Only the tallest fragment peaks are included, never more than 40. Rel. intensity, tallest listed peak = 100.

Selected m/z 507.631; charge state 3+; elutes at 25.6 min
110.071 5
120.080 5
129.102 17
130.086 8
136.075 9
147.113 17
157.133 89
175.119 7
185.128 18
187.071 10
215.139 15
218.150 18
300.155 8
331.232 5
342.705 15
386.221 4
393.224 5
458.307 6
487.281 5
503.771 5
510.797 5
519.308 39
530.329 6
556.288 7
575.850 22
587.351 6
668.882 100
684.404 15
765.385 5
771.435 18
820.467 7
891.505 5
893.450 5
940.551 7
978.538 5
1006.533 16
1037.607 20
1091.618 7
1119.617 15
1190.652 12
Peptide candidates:
1. AIGELPPRDQLLAK (firm)
Formula: C68H117N19O20
Calculated mass: 1519.8722 Da
Bonds covered: 7 of 13
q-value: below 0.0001
From protein: Large ribosomal subunit protein uL10 (rplJ, B2UQY4)
Position in protein: 122-135
Protein's organism: Akkermansia muciniphila
Neutral mass: 1519.871 Da
Order taken from the database: A1-I2, G3-E4, P7-L11
Peak labels: y12(2+) = 668.882, a2 = 157.133, y9(2+) = 519.308, y10(2+) = 575.850, y9 = 1037.607, y2 = 218.150, b2 = 185.128, y1 = 147.113, y1-18 = 129.102, b11 = 1190.652, int. GE = 187.071, y1-17 = 130.086, int. IGE = 300.155, y8 = 940.551, y3 = 331.232, y9-17(2+) = 510.797

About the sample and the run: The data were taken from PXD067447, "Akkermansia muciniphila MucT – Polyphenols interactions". The sample was obtained from Akkermansia muciniphila ATCC BAA-835. Recorded for this sample: strain: MucT (ATCC BAA-835); material: cells; medium: basal medium; treatment: vehicle control; time: 21 h. The digesting enzyme was trypsin. Tandem mass spectra were obtained on Orbitrap Exploris 480 by means of HCD fragmentation.